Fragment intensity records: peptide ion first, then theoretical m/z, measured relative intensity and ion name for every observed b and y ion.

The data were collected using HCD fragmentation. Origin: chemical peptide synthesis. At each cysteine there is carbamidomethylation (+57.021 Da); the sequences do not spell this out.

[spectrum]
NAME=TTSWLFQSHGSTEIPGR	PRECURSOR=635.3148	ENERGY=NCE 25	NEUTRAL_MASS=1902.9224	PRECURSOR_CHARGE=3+
mass/charge,Relative intensity,label
203.103,27,b2
290.135,2,b3
329.193,11,y3
442.277,4,y4
476.214,3,b4
477.244,3,y9++
520.760,4,y10++
584.789,8,y11++
589.298,3,b5
658.323,52,y12++
672.367,2,y6
714.865,48,y13++
759.400,1,y7
807.905,29,y14++
816.421,6,y8
851.421,100,y15++
901.945,4,y16++
953.480,3,y9
1040.512,3,y10

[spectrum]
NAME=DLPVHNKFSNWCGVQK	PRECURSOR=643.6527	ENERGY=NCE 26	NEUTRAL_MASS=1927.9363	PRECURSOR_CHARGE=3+
mass/charge,Relative intensity,label
147.113,9,y1
229.118,14,b2
275.171,5,y2
326.171,7,b3
431.261,5,y4
591.292,11,y5
627.308,2,y10++
684.330,14,y11++
752.859,61,y12++
777.371,7,y6
778.359,11,b13++
802.394,16,y13++
827.893,7,b14++
850.920,100,y14++
891.414,5,y7
978.446,7,y8

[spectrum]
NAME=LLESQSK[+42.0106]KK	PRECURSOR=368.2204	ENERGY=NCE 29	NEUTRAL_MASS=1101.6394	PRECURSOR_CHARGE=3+
mass/charge,Relative intensity,label
147.113,22,y1
227.175,15,b2
266.676,3,y4++
275.208,24,y2
330.706,10,y5++
356.218,2,b3
374.222,83,y6++
438.743,69,y7++
445.313,21,y3
495.285,66,y8++
532.345,72,y4
660.404,23,y5
747.436,100,y6
876.479,25,y7

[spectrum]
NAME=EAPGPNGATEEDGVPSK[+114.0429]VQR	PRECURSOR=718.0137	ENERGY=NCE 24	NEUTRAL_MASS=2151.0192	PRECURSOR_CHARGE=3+
mass/charge,Relative intensity,label
175.119,2,y1
201.087,5,b2
303.178,2,y2
402.246,2,y3
414.738,97,y6++
464.272,2,y7++
492.783,2,y8++
694.315,2,b8
729.863,2,y12++
731.416,3,y5
793.892,5,y14++
828.469,100,y6
899.440,11,y16++
927.951,10,y17++
976.477,34,y18++
984.559,2,y8
1225.497,8,b13
1324.565,5,b14

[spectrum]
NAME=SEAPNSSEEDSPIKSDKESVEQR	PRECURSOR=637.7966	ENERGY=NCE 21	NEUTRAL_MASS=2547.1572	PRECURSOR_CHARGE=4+
mass/charge,Relative intensity,label
217.082,41,b2
288.119,22,b3
501.598,4,y13+++
654.980,4,y17+++
683.991,2,y18+++
722.005,4,y19+++
754.356,100,y20+++
778.035,80,y21+++

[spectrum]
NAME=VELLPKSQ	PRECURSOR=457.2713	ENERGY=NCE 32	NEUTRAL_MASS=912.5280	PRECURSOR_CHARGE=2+
mass/charge,Relative intensity,label
147.076,1,y1
229.118,58,b2
234.108,9,y2
342.202,14,b3
362.203,7,y3
459.256,100,y4
572.340,15,y5
685.424,10,y6
814.467,4,y7

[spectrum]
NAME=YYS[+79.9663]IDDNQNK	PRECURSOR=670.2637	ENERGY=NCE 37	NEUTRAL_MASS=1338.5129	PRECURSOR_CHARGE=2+
mass/charge,Relative intensity,label
147.113,47,y1
261.156,60,y2
327.134,19,b2
389.214,22,y3
503.257,41,y4
618.284,47,y5
733.311,100,y6
846.395,31,y7

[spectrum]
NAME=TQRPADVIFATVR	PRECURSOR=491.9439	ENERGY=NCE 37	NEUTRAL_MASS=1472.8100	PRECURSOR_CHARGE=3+
mass/charge,Relative intensity,label
175.119,16,y1
230.114,2,b2
274.187,3,y2
335.169,6,b6++
375.235,16,y3
384.704,2,b7++
386.215,7,b3
446.272,32,y4
554.305,1,b5
593.341,74,y5
622.859,2,y11++
669.331,100,b6
706.425,11,y6
768.400,37,b7
805.493,1,y7
881.484,8,b8